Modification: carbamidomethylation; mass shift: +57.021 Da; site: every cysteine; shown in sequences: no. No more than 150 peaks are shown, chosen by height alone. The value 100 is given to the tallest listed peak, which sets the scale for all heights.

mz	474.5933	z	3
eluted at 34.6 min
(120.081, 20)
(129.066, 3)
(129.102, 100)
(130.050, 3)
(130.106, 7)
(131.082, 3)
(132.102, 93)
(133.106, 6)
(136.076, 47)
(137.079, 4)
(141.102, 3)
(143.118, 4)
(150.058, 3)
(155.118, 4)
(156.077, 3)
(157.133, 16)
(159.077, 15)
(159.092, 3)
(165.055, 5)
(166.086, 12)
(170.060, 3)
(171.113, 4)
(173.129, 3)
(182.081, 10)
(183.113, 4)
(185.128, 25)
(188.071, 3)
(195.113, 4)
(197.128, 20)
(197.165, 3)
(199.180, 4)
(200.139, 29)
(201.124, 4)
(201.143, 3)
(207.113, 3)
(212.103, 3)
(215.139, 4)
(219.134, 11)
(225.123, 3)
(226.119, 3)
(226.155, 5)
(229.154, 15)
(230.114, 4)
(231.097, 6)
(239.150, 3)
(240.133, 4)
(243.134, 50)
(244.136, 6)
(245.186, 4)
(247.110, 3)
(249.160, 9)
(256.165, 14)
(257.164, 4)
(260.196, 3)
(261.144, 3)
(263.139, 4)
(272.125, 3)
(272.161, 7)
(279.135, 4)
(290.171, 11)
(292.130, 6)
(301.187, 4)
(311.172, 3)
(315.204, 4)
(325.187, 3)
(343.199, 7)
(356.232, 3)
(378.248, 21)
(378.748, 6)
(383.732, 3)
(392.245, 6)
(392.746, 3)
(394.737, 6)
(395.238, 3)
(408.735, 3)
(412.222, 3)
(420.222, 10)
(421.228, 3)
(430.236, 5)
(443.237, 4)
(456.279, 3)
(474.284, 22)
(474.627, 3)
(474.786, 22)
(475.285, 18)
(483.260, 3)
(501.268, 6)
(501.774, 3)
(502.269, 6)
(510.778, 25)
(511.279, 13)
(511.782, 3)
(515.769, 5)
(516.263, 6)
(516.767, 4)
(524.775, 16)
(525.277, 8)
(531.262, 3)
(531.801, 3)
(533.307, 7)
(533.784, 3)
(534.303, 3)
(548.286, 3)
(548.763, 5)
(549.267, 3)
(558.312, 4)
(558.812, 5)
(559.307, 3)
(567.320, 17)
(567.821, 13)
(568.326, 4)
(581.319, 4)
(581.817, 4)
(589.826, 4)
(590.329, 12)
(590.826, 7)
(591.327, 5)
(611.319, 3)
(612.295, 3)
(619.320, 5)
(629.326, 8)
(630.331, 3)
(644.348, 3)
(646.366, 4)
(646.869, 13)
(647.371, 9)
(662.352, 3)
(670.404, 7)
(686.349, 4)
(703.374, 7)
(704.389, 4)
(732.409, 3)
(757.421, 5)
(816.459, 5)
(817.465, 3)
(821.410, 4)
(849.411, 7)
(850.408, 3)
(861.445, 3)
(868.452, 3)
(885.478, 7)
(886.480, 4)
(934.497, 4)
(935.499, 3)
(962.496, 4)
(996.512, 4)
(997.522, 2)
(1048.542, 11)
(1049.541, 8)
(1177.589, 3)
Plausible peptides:
* AKTEAQKGAYIEL [0.99]
Molecular formula: C63H104N16O21 | Error: +1.3 ppm | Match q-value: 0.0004 | Source protein: Small ribosomal subunit protein mS22 (MRPS22, P82650) | Location: 332-344 | Precursor neutral mass: 1420.758 Da
Identified fragments: y1 (132.102), y2 (261.144), b2 (200.139), b3 (301.187), b5 (501.268), b6 (629.326), b7 (757.421), b9 (885.478), b10 (1048.542), b10^2 (524.775), b11^2 (581.319), y2-H2O (243.134), b2-NH3 (183.113), b4-H2O (412.222), b5-H2O (483.260), b6-H2O (611.319), b6-NH3 (612.295), b9-NH3 (868.452), b10-H2O^2 (515.769), b10-NH3^2 (516.263), int(GAY) (292.130), int(KGAY) (420.222), imm. Y (136.076), y1 iso1 (133.106), imm. Y iso1 (137.079), b2 iso1 (201.143), y2-H2O iso1 (244.136), int(KGAY) iso1 (421.228), b10-NH3^2 iso1 (516.767), b10^2 iso1 (525.277), b11^2 iso1 (581.817), b6 iso1 (630.331), b9 iso1 (886.480), b10 iso1 (1049.541)

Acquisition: Organism(s): Homo sapiens. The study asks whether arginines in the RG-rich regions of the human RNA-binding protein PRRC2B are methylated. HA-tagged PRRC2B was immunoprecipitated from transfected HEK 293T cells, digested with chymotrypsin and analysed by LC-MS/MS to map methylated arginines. The sample: strain: HEK 293T; extract: chymotrypsin digest. Cleavage enzyme: chymotrypsin. Instrument: Q Exactive; fragmentation: HCD.